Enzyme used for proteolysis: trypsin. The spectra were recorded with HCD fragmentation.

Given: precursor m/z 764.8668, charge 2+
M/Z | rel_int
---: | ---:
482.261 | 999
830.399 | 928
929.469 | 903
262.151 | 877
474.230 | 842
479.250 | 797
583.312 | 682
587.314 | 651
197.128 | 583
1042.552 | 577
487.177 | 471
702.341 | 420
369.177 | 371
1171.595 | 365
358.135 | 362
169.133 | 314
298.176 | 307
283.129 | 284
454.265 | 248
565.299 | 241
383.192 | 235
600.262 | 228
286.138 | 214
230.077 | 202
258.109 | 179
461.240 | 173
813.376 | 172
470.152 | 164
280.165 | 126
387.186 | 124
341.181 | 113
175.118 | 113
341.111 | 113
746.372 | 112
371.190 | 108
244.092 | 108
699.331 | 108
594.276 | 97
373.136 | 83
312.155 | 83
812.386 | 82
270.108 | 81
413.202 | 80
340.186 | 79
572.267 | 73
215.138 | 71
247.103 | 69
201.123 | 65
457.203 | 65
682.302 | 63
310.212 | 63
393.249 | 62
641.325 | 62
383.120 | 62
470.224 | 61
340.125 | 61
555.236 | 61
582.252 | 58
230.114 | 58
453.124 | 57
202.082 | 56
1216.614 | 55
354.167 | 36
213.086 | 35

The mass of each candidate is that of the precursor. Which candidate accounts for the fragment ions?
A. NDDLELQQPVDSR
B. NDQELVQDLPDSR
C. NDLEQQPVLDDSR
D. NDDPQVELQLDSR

Chosen: B (NDQELVQDLPDSR).

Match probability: 99%
Assignments:
| m/z | ion |
|---|---|
| 175.118 | y1 |
| 202.082 | a2 |
| 213.086 | PD internal |
| 230.077 | b2 |
| 230.114 | QE-CO internal |
| 244.092 | DQ internal |
| 258.109 | QE internal |
| 262.151 | y2 |
| 340.125 | b3-H2O |
| 341.111 | b3-NH3 |
| 358.135 | b3 |
| 371.190 | QEL internal |
| 373.136 | DQE internal |
| 413.202 | LPDS internal |
| 457.203 | y4-NH3 |
| 470.152 | b4-NH3 |
| 474.230 | y4 |
| 487.177 | b4 |
| 572.267 | a5 |
| 582.252 | b5-H2O |
| 587.314 | y5 |
| 600.262 | b5 |
| 641.325 | y11-H2O++ |
| 682.302 | b6-NH3 |
| 699.331 | b6 |
| 702.341 | y6 |
| 812.386 | y7-H2O |
| 813.376 | y7-NH3 |
| 830.399 | y7 |
| 929.469 | y8 |
| 1042.552 | y9 |
| 1171.595 | y10 |